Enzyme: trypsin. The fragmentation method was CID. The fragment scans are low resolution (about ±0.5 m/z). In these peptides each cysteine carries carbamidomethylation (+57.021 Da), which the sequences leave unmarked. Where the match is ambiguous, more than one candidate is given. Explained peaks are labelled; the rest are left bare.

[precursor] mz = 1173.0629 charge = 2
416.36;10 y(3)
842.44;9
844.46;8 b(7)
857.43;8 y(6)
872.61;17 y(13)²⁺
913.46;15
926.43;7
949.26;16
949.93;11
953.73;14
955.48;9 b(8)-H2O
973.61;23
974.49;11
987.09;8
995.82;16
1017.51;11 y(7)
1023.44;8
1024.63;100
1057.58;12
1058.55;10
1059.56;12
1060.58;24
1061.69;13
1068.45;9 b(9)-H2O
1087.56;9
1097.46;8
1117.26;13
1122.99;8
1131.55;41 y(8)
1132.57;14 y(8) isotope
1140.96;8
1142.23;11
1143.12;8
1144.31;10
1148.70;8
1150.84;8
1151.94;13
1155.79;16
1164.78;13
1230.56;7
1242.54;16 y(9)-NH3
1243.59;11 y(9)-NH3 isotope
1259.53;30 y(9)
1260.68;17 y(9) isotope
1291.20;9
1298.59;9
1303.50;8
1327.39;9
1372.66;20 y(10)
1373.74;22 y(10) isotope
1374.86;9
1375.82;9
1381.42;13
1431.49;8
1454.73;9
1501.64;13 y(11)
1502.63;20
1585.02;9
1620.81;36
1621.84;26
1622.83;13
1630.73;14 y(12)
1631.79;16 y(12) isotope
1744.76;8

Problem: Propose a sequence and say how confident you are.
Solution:
- ILEMDIEEIQNCYYDKLR: 99%

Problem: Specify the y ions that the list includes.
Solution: y3, y6, y7, y8, y9, y10, y11, y12 and y13.

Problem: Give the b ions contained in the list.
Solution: b7.

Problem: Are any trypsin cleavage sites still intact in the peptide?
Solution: 1 altogether: after K16.